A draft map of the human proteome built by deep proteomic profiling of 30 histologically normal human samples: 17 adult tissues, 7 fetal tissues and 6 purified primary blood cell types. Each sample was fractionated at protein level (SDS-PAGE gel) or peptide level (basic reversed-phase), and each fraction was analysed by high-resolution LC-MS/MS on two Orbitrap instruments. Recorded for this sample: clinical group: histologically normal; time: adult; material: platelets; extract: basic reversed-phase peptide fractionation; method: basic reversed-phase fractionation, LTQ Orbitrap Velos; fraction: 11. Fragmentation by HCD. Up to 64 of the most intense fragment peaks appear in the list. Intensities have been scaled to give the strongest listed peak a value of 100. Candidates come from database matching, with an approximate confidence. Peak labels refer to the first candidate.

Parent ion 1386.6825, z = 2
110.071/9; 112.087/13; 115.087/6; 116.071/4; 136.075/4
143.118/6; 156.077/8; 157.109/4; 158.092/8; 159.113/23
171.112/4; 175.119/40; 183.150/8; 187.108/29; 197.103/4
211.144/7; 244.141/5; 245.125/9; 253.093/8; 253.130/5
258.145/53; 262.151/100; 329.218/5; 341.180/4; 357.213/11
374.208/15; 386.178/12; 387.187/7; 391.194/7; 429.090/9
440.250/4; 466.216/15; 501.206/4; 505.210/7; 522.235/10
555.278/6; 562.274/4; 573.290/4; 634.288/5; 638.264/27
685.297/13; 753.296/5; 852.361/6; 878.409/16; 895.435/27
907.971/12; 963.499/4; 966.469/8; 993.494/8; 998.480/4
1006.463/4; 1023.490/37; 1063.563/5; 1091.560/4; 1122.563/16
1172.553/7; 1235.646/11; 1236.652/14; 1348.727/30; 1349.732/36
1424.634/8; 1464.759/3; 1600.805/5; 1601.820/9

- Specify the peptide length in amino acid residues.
  Length: 26 residues.

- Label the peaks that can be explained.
  110.071 imm H | 112.087 imm R-NH3 | 136.075 imm Y | 143.118 int(VA-CO) | 157.109 y1-H2O | 158.092 y1-NH3 | 159.113 a2 | 171.112 int(VA) | 175.119 y1 | 183.150 int(PL-CO) | 187.108 b2 | 211.144 int(PL) | 244.141 y2-H2O | 245.125 y2-NH3 | 253.093 int(HD) | 258.145 b3 | 262.151 y2 | 329.218 a4 | 357.213 b4 | 374.208 int(PLY) | 386.178 int(GDGR) | 387.187 int(AVTD) | 391.194 y3 | 440.250 b5-H2O | 466.216 int(DGRH) | 505.210 y4-NH3 | 522.235 y4 | 555.278 b6-H2O | 573.290 b6 | 634.288 int(PLYME) | 685.297 y5 | 878.409 y7-NH3 | 895.435 y7 | 966.469 y8 | 993.494 y18++ | 1006.463 y9-NH3 | 1023.490 y9 | 1122.563 y10 | 1172.553 b12 | 1235.646 y11 | 1236.652 y11 isotope | 1348.727 y12 | 1349.732 y12 isotope | 1424.634 b14 | 1600.805 y14 | 1601.820 y14 isotope

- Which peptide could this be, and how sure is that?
  SVAVTDVN(deam)GDGRHDLLVGAPLYMESR, very high

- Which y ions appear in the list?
  y1, y2, y3, y4, y5, y7, y8, y9, y10, y11, y12, y14 and y18.

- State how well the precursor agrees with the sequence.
  The calculated m/z is 1386.6847, so the error is -1.6 ppm.

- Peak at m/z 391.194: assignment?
  The peak at m/z 391.194 belongs to y3, i.e. the last 3 residues (ESR), charge 1+.